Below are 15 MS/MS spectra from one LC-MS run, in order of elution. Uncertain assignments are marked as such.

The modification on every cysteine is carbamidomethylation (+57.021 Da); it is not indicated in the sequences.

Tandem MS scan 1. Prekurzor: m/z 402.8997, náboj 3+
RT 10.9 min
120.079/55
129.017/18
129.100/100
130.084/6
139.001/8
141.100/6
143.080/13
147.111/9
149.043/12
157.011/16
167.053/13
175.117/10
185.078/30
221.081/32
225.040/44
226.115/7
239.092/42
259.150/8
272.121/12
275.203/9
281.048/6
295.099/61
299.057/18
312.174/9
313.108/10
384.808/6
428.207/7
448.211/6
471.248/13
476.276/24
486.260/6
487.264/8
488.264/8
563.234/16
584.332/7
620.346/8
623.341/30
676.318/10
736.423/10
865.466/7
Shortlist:
1. AKAAEIFSNKK - 98%
Calculated mass: 1205.6768 Da; Precursor mass error: +0.4 ppm; Cleavages seen: 6 of 10; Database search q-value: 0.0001; Observed mass: 1205.677 Da
Peak annotations: 147.111 -> y1 +K | 275.203 -> y2 +K | 476.276 -> y4 +SN | 623.341 -> y5 +F | 312.174 -> y5 2+ | 736.423 -> y6 +I | 865.466 -> y7 +E | 471.248 -> b5 | 584.332 -> b6 +I | 129.100 -> y1-H2O | 130.084 -> y1-NH3 | 272.121 -> int. AAE | 120.079 -> immonium F

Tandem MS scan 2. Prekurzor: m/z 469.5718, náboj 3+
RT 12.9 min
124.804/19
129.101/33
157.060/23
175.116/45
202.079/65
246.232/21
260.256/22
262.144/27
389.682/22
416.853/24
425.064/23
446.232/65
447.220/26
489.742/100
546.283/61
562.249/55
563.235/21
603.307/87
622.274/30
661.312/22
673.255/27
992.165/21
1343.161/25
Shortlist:
1. SNNLSIRGESSSR - 99%
Calculated mass: 1405.6910 Da; Precursor mass error: +1.8 ppm; Cleavages seen: 8 of 12; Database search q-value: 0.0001; Observed mass: 1405.694 Da
Peak annotations: 175.116 -> y1 +R | 262.144 -> y2 +S | 622.274 -> y6 | 389.682 -> y7 2+ +R | 446.232 -> y8 2+ +I | 489.742 -> y9 2+ +S | 546.283 -> y10 2+ +L | 603.307 -> y11 2+ +N | 202.079 -> b2 +SN

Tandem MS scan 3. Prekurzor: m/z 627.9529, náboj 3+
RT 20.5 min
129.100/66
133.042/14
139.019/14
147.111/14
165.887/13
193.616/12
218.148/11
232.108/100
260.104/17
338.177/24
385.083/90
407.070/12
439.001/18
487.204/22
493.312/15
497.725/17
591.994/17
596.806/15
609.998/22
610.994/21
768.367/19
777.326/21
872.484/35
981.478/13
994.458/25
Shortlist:
1. CVAAKGDDAPECDKFAK - 90%
Calculated mass: 1880.8397 Da; Precursor mass error: -1.5 ppm; Cleavages seen: 6 of 16; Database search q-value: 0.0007; Observed mass: 1880.837 Da
Peak annotations: 147.111 -> y1 +K | 218.148 -> y2 +A | 493.312 -> y4 +KF | 768.367 -> y6 +CD | 994.458 -> y8 +PE | 497.725 -> y8 2+ | 260.104 -> b2 +CV | 129.100 -> y1-H2O | 133.042 -> a1 | 232.108 -> a2

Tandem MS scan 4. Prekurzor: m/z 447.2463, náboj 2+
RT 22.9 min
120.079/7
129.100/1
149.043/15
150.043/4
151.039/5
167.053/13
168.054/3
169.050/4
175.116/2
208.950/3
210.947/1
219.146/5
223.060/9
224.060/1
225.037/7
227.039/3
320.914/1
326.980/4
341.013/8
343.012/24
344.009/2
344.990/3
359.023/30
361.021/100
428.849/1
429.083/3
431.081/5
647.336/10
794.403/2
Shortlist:
1. VFGAASSVR - 90%
Calculated mass: 892.4767 Da; Precursor mass error: +1.5 ppm; Cleavages seen: 3 of 8; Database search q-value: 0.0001; Observed mass: 892.478 Da
Peak annotations: 175.116 -> y1 +R | 647.336 -> y7 | 794.403 -> y8 +F | 219.146 -> a2 | 120.079 -> immonium F

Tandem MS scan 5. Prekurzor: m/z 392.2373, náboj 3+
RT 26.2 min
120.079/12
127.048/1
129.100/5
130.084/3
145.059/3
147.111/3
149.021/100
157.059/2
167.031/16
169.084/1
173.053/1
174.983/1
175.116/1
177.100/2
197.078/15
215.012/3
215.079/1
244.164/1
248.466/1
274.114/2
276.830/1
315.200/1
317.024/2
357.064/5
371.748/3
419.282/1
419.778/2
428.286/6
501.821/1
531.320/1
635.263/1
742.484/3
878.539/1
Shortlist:
1. DGFIIRKPTK - 90%
Calculated mass: 1173.6870 Da; Precursor mass error: +2.6 ppm; Cleavages seen: 5 of 9; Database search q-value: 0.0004; Observed mass: 1173.690 Da
Peak annotations: 147.111 -> y1 +K | 315.200 -> y5 2+ | 742.484 -> y6 +I | 371.748 -> y6 2+ | 428.286 -> y7 2+ +I | 501.821 -> y8 2+ +F | 173.053 -> b2 +DG | 129.100 -> y1-H2O | 130.084 -> y1-NH3 | 419.282 -> y7-H2O 2+ | 419.778 -> y7-NH3 2+ | 145.059 -> a2 | 120.079 -> immonium F

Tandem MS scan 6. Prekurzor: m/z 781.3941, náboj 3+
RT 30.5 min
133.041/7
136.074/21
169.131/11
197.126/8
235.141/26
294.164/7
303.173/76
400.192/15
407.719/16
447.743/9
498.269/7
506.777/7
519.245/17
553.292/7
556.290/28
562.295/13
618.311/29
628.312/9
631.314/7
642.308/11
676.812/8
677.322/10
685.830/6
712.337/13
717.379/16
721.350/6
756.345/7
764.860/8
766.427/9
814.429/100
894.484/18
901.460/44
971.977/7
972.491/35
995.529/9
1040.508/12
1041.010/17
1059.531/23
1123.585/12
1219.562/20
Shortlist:
1. YVHRPLQTQCSASPVVTDQR - 99%
Calculated mass: 2341.1597 Da; Precursor mass error: +0.3 ppm; Cleavages seen: 15 of 19; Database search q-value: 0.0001; Observed mass: 2341.160 Da
Peak annotations: 303.173 -> y2 +QR | 519.245 -> y4 +TD | 618.311 -> y5 +V | 717.379 -> y6 +V | 814.429 -> y7 +P | 407.719 -> y7 2+ | 901.460 -> y8 +S | 972.491 -> y9 +A | 1059.531 -> y10 +S | 1219.562 -> y11 +C | 971.977 -> y17 2+ | 1040.508 -> y18 2+ +H | 400.192 -> b3 +YVH | 556.290 -> b4 +R | 766.427 -> b6 +PL | 894.484 -> b7 +Q | 447.743 -> b7 2+ | 995.529 -> b8 +T | 498.269 -> b8 2+ | 1123.585 -> b9 +Q | 562.295 -> b9 2+ | 642.308 -> b10 2+ +C | 685.830 -> b11 2+ +S | 721.350 -> b12 2+ +A | 764.860 -> b13 2+ +S | 553.292 -> b9-H2O 2+ | 676.812 -> b11-H2O 2+ | 712.337 -> b12-H2O 2+ | 756.345 -> b13-NH3 2+ | 235.141 -> a2 | 169.131 -> int. PV-CO | 197.126 -> int. PV | 294.164 -> int. HR | 133.041 -> immonium C(cam) | 136.074 -> immonium Y | 1041.010 -> y18 2+ isotope

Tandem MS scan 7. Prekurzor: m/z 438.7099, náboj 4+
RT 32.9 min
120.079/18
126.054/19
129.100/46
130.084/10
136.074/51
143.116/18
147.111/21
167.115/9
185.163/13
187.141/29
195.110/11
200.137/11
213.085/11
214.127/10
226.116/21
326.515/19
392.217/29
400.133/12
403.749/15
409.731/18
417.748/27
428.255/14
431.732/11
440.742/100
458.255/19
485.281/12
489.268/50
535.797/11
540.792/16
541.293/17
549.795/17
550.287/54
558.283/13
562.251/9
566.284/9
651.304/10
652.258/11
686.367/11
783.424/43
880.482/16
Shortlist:
1. KKEEFQDEEMPDVK - 60%
2. something unlisted - 40%
Observed mass: 1750.810 Da
Peak annotations: 147.111 -> y1 +K | 458.255 -> y4 +PDV | 129.100 -> b2 2+ +KK | 130.084 -> y1-NH3 | 120.079 -> immonium F

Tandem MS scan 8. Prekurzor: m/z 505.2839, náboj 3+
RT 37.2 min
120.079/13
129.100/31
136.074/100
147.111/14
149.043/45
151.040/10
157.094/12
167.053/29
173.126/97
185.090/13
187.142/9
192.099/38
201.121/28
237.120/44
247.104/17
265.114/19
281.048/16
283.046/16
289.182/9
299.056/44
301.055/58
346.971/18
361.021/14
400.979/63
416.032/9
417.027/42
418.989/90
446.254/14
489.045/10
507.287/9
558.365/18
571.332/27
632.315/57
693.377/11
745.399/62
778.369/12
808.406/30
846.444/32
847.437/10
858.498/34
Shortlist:
1. LSGDPSVGSGVAALRK - 90%
Calculated mass: 1512.8260 Da; Precursor mass error: +2.5 ppm; Cleavages seen: 4 of 15; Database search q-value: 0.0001; Observed mass: 1512.830 Da
Peak annotations: 147.111 -> y1 +K | 558.365 -> y5 | 571.332 -> y12 2+ | 201.121 -> b2 +LS | 173.126 -> a2

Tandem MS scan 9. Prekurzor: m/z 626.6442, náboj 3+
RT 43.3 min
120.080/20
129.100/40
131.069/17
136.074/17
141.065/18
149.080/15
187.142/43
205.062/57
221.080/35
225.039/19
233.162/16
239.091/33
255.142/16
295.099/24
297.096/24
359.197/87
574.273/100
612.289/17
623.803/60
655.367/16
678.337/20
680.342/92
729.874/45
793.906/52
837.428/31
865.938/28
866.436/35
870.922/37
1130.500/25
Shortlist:
1. M(ox)GSQVLVPFRGSEDSPR - 90%
Calculated mass: 1876.9101 Da; Precursor mass error: +0.3 ppm; Cleavages seen: 8 of 16; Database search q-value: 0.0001; Observed mass: 1876.911 Da
Peak annotations: 359.197 -> y3 +SPR | 574.273 -> y10 2+ | 623.803 -> y11 2+ +V | 680.342 -> y12 2+ +L | 729.874 -> y13 2+ +V | 793.906 -> y14 2+ +Q | 837.428 -> y15 2+ +S | 865.938 -> y16 2+ +G | 205.062 -> b2 +M(ox)G | 255.142 -> y2-NH3 | 1130.500 -> y10-NH3 | 141.065 -> b2-CH4SO | 120.080 -> immonium F | 866.436 -> y16 2+ isotope

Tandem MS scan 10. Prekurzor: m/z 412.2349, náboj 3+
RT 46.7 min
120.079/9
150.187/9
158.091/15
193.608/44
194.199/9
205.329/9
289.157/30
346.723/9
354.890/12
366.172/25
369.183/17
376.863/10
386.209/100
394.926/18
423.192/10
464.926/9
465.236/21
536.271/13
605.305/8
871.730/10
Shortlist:
1. LDHVAISLPGGR - 90%
Calculated mass: 1233.6830 Da; Precursor mass error: -0.1 ppm; Cleavages seen: 3 of 11; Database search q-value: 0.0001; Observed mass: 1233.683 Da
Peak annotations: 289.157 -> y3 +GGR | 386.209 -> y4 +P | 193.608 -> y4 2+ | 366.172 -> b3 +LDH | 158.091 -> y1-NH3 | 369.183 -> y4-NH3

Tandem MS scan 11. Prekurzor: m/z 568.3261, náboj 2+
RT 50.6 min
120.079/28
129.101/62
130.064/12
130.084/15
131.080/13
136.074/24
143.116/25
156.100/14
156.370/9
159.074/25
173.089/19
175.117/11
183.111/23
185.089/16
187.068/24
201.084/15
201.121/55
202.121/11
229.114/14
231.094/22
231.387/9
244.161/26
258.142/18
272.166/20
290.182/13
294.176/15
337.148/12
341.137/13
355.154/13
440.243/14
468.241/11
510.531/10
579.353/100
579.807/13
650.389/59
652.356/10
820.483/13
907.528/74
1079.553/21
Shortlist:
1. EVSGLAPPIPR - 90%
Calculated mass: 1134.6397 Da; Precursor mass error: -1.8 ppm; Cleavages seen: 6 of 10; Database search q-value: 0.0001; Observed mass: 1134.638 Da
Peak annotations: 175.117 -> y1 +R | 272.166 -> y2 +P | 579.353 -> y5 +PPI | 290.182 -> y5 2+ | 650.389 -> y6 +A | 820.483 -> y8 +GL | 907.528 -> y9 +S | 229.114 -> b2 +EV | 355.154 -> b4-H2O | 468.241 -> b5-H2O | 201.121 -> a2 | 258.142 -> int. SGL

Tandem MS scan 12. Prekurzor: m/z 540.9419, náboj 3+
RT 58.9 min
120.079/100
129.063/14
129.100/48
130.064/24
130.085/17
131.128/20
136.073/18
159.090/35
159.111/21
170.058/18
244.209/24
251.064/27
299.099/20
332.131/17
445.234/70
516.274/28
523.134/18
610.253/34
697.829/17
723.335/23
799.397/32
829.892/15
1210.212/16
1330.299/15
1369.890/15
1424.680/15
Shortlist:
1. HPDPYIVPWAPGGSK - 90%
Calculated mass: 1619.8096 Da; Precursor mass error: -3.5 ppm; Cleavages seen: 5 of 14; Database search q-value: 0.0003; Observed mass: 1619.804 Da
Peak annotations: 445.234 -> y5 | 516.274 -> y6 +A | 799.397 -> y8 +PW | 610.253 -> b5 | 723.335 -> b6 +I | 129.100 -> y1-H2O | 130.085 -> y1-NH3 | 332.131 -> b3-H2O | 136.073 -> immonium Y | 159.090 -> immonium W

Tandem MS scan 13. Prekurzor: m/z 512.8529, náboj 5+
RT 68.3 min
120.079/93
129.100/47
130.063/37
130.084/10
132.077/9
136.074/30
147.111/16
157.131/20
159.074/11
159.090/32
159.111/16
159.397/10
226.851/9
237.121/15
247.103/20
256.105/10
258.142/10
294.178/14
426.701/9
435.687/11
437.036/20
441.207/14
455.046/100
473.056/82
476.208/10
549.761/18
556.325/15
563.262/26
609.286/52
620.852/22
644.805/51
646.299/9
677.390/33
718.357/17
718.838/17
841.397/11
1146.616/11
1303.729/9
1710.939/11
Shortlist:
1. KEEGGRHSPFFAGYRPQFYMR - 90%
Calculated mass: 2559.2230 Da; Precursor mass error: +2.0 ppm; Cleavages seen: 6 of 20; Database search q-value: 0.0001; Observed mass: 2559.228 Da
Peak annotations: 841.397 -> y6 | 609.286 -> y9 2+ +GYR | 644.805 -> y10 2+ +A | 258.142 -> b2 +KE | 441.207 -> b8 2+ | 563.262 -> b10 2+ +PF | 120.079 -> immonium F | 136.074 -> immonium Y

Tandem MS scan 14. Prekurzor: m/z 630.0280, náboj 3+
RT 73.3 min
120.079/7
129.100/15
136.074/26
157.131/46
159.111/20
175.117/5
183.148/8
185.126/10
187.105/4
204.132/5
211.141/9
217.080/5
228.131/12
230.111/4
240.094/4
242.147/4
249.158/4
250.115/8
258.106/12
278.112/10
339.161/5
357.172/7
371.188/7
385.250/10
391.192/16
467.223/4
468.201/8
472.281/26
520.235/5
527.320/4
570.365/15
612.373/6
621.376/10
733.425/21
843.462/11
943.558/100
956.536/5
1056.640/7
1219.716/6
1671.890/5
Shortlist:
1. AIQELNYIPLYGKPIR - 99%
Calculated mass: 1887.0618 Da; Precursor mass error: +0.2 ppm; Cleavages seen: 8 of 15; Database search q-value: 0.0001; Observed mass: 1887.062 Da
Peak annotations: 175.117 -> y1 +R | 385.250 -> y3 +PI | 570.365 -> y5 +GK | 733.425 -> y6 +Y | 943.558 -> y8 +PL | 472.281 -> y8 2+ | 1056.640 -> y9 +I | 1219.716 -> y10 +Y | 185.126 -> b2 +AI | 843.462 -> y14-H2O 2+ | 157.131 -> a2 | 183.148 -> int. IP-CO | 211.141 -> int. IP | 228.131 -> int. LN | 230.111 -> int. QE-CO | 240.094 -> int. QE-H2O | 242.147 -> int. IQ | 250.115 -> int. NY-CO | 258.106 -> int. QE | 278.112 -> int. NY | 339.161 -> int. ELN-H2O | 357.172 -> int. ELN | 371.188 -> int. IQE | 391.192 -> int. LNY | 520.235 -> int. ELNY | 136.074 -> immonium Y

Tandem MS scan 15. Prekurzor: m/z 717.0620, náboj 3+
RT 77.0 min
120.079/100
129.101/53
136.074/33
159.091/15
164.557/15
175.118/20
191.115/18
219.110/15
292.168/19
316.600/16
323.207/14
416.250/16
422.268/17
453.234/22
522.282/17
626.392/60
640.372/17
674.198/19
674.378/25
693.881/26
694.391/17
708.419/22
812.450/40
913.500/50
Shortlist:
1. FAPPKVPGVDDLTGEPLIQR - 90%
Calculated mass: 2148.1579 Da; Precursor mass error: +2.9 ppm; Cleavages seen: 7 of 19; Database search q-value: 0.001; Observed mass: 2148.164 Da
Peak annotations: 175.118 -> y1 +R | 416.250 -> y3 +IQ | 626.392 -> y5 +PL | 812.450 -> y7 +GE | 913.500 -> y8 +T | 219.110 -> b2 +FA | 640.372 -> b6 | 191.115 -> a2 | 323.207 -> int. PPK | 120.079 -> immonium F

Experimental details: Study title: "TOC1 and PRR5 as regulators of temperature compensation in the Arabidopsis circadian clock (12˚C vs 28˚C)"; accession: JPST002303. This one is from Arabidopsis thaliana. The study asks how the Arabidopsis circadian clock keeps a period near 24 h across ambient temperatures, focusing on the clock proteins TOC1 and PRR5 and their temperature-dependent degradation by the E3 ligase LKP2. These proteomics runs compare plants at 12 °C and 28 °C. Enzyme used for proteolysis: trypsin. Acquired on Orbitrap Exploris 480 with HCD.